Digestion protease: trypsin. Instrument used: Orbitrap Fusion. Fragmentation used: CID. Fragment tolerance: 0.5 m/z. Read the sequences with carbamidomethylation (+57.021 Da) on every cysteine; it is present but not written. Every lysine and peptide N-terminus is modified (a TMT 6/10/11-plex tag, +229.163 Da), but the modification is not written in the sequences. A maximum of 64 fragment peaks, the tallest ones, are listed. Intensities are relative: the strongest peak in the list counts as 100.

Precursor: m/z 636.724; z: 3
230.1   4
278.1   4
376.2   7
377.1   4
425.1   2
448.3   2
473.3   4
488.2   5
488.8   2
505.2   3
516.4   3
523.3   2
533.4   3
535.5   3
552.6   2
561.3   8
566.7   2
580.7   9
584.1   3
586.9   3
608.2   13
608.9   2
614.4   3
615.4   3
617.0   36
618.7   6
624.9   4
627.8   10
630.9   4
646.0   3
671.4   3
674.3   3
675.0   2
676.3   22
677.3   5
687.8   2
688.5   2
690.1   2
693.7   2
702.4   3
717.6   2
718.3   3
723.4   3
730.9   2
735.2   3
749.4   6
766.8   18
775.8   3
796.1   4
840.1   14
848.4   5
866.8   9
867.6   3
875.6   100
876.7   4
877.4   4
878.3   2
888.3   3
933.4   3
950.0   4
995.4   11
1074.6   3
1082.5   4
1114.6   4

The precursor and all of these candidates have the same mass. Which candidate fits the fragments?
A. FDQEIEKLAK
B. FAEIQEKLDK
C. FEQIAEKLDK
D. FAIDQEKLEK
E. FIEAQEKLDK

Choice D, FAIDQEKLEK.

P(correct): 0.99
Fragment ions: {"617.0": "y6(2+)", "676.3": "b4", "766.8": "b9(2+) or y9(2+)", "608.2": "y6-H2O(2+) or y6-NH3(2+)", "561.3": "b3", "376.2": "y1", "677.3": "b4 M+1", "702.4": "b8(2+)", "933.4": "b6", "646.0": "b7(2+)", "533.4": "a3", "505.2": "y2", "674.3": "y7(2+)", "730.9": "y8(2+)", "448.3": "b2"}